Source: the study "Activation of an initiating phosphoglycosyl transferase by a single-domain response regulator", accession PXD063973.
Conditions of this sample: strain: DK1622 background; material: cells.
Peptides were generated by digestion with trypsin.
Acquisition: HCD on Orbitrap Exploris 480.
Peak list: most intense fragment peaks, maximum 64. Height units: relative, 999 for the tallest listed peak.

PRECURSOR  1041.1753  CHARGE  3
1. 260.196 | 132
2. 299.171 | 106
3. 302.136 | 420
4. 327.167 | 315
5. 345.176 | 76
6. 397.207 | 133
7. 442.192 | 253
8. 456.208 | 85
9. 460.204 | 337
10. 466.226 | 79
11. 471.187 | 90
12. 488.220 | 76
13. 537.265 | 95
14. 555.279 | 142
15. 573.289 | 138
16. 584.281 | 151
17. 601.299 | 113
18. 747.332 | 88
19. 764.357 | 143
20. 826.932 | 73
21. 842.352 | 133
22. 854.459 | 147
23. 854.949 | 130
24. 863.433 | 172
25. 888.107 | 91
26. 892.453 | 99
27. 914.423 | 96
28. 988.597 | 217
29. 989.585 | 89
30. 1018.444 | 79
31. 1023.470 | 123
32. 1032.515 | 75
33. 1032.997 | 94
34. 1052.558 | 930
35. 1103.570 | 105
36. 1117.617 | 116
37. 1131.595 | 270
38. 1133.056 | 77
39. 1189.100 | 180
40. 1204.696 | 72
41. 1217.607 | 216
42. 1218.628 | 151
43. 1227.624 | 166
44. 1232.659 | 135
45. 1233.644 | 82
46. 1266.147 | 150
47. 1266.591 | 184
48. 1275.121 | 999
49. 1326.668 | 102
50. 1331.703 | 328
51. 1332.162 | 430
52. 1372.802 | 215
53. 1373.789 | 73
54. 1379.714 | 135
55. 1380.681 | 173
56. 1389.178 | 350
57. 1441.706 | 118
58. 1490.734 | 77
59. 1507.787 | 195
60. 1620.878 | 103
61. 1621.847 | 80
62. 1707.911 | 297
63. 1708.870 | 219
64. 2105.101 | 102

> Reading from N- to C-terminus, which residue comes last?
Lysine, written K.

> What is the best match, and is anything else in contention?
SASVDLN[+0.9840]GDGTPEAVSIQFDEPKNEFILK (99%)

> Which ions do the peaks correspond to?
260.20 y2 +LK
988.60 y8
1117.62 y9 +E
1232.66 y10 +D
1379.71 y11 +F
1507.79 y12 +Q
1620.88 y13 +I
1707.91 y14 +S
854.46 y14++
1052.56 y18++
1131.60 y20++ +GT
1189.10 y21++ +D
1217.61 y22++ +G
1275.12 y23++ +N[+0.9840]
1389.18 y25++ +DL
345.18 b4
460.20 b5 +D
573.29 b6 +L
1018.44 b11
1490.73 y12-NH3
1266.59 y23-NH3++
1380.68 y25-NH3++
327.17 b4-H2O
442.19 b5-H2O
555.28 b6-H2O
842.35 b9-H2O
302.14 SVD internal
397.21 PEAV internal

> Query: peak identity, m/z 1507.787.
For m/z 1507.787, the assignment is y12: the last 12 residues (QFDEPKNEFILK), charge 1+.

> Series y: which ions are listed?
y2, y8, y9, y10, y11, y12, y13, y14, y18, y20, y21, y22, y23 and y25.